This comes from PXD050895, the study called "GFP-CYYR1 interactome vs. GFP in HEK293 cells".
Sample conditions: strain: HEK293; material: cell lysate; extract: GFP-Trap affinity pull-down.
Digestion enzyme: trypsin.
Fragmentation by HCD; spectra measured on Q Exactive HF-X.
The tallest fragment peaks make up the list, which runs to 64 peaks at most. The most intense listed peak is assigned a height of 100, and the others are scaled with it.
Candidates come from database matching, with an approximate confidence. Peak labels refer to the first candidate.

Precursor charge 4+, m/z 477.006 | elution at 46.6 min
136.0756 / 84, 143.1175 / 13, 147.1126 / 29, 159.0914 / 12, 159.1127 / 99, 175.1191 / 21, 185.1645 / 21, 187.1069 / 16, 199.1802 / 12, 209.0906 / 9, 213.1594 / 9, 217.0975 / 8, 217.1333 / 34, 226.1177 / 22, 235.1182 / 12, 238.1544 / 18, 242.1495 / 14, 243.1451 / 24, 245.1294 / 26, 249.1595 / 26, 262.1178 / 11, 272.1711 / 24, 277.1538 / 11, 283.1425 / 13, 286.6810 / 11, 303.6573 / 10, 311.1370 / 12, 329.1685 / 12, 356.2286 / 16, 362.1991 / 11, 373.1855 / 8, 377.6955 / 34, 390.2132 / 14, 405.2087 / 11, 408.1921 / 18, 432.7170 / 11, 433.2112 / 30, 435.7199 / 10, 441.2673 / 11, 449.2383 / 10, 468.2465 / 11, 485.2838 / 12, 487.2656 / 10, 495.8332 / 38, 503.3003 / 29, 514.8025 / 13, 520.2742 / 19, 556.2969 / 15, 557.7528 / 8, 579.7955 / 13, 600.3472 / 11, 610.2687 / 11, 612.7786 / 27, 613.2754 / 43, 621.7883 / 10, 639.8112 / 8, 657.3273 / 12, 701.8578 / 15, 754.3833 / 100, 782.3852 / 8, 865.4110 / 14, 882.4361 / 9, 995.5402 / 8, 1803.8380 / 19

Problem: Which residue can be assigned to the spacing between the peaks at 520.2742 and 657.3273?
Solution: They sit 137.0531 apart, and that matches histidine (H) (residue mass 137.0589).

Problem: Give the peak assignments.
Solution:
m/z 147.1126: y1
m/z 362.1991: y4
m/z 449.2383: y5
m/z 520.2742: y6
m/z 657.3273: y7
m/z 329.1685: y7²⁺
m/z 754.3833: y8
m/z 377.6955: y8²⁺
m/z 882.4361: y9
m/z 995.5402: y10
m/z 579.7955: y11²⁺
m/z 701.8578: y13²⁺
m/z 468.2465: y13³⁺
m/z 262.1178: b2
m/z 390.2132: b3
m/z 503.3003: b4
m/z 600.3472: b5
m/z 865.4110: y9-NH3
m/z 432.7170: y9-H2O²⁺
m/z 433.2112: y9-NH3²⁺
m/z 373.1855: b3-NH3
m/z 485.2838: b4-H2O
m/z 243.1451: b4-H2O²⁺
m/z 217.1333: int. PF-CO
m/z 226.1177: int. QP
m/z 235.1182: int. PH
m/z 242.1495: int. LQ
m/z 245.1294: int. PF
m/z 249.1595: int. YL-CO
m/z 277.1538: int. YL
m/z 283.1425: int. FY-CO
m/z 311.1370: int. FY
m/z 356.2286: int. NKI
m/z 408.1921: int. PFY
m/z 136.0756: Y immonium

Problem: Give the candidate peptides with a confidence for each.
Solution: FNKIPFYLQPHASSGAK (prob. 0.99)

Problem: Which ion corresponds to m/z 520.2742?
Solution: You are looking at y6 at m/z 520.2742, which corresponds to the last 6 residues (ASSGAK), charge 1+.

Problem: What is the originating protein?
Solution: WD repeat-containing protein 48 (WDR48, Q8TAF3), residues 562 to 578.

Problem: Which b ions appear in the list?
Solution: b2, b3, b4 and b5.

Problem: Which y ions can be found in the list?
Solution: y1, y4, y5, y6, y7, y8, y9, y10, y11 and y13.